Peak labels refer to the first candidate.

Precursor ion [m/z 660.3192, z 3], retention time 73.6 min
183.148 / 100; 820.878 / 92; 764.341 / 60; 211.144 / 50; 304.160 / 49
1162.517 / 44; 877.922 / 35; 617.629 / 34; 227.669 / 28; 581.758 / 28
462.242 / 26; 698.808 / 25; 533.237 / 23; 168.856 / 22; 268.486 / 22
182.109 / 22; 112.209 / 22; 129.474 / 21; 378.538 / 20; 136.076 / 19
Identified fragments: int PI-CO 183.15, y13(2+) 820.88, y12(2+) 764.34, int PI 211.14, y2 304.16, y9 1162.52, y15(3+) 617.63, y9(2+) 581.76, y11(2+) 698.81, y8(2+) 533.24, immonium Y 136.08
Rank 1: GAPIIMSFPHFYQADER
Probability: 0.90
Close rivals: none
Modifications: none
Theoretical neutral mass: 1977.9407 Da
Intensity explained: 71%
Bonds covered: 7 of 16
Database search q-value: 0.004
Source protein: Lysosome membrane protein 2 (SCARB2, Q14108)
Residues: 332-348
Species: Homo sapiens
Residues the ladder does not order: G1-A2, P3-I4, S7-F8, H10-D15, E16-R17

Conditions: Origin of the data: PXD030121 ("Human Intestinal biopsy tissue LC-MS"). The sample analysed here came from Homo sapiens. Proteomic analysis of colon biopsy tissue from ulcerative colitis patients, comparing responders and non-responders to infliximab, and severe versus mild disease without infliximab history. The aim is to identify candidate drug targets and predictors of non-response to infliximab. Conditions of this sample: material: colon biopsy tissue; clinical group: severe ulcerative colitis; treatment: none (no infliximab history). The digest was prepared with trypsin. Fragmentation: HCD; instrument: Orbitrap Exploris 480.